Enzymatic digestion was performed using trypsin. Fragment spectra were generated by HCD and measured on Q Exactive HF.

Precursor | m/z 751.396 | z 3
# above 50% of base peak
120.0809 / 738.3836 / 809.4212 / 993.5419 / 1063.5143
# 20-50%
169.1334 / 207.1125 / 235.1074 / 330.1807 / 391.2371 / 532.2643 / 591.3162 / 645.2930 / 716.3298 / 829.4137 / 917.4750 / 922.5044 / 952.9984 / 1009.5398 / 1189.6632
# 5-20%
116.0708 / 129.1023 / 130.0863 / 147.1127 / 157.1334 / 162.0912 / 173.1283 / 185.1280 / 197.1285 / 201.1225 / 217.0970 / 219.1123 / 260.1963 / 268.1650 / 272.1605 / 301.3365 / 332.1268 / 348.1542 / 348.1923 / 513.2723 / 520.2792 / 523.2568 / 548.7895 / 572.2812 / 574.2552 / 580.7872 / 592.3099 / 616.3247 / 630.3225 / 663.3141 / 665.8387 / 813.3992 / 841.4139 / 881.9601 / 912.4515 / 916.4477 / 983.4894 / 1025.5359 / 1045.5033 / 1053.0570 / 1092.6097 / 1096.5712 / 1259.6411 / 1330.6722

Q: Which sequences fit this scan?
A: FSLAATRSNDPVALAFAEMLK - 99%

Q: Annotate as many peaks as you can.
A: {"Imm-F": 120.0809, "y1-H2O+": 129.1023, "y1-NH3+": 130.0863, "y1+": 147.1127, "internal LA-CO": 157.1334, "internal PV-CO": 169.1334, "internal SL-CO": 173.1283, "internal LA": 185.1280, "internal PV": 197.1285, "internal SL": 201.1225, "a2+": 207.1125, "b2-H2O+": 217.0970, "internal AF": 219.1123, "b2+": 235.1074, "y2+": 260.1963, "internal PVA": 268.1650, "internal SLA": 272.1605, "b3-H2O+": 330.1807, "internal AEM": 332.1268, "internal FAE": 348.1542, "b3+": 348.1923, "y3+": 391.2371, "y4+": 520.2792, "b10-H2O++": 523.2568, "b10++": 532.2643, "b11++": 580.7872, "b6+": 591.3162, "b12++": 630.3225, "b13++": 665.8387, "y6+": 738.3836, "y7+": 809.4212, "y16++": 881.9601, "y17++": 917.4750, "y8+": 922.5044, "y18++": 952.9984, "y9+": 993.5419, "y19++": 1009.5398, "b10-H2O+": 1045.5033, "y20++": 1053.0570, "b10+": 1063.5143, "y10+": 1092.6097, "y11+": 1189.6632, "b12+": 1259.6411, "b13+": 1330.6722}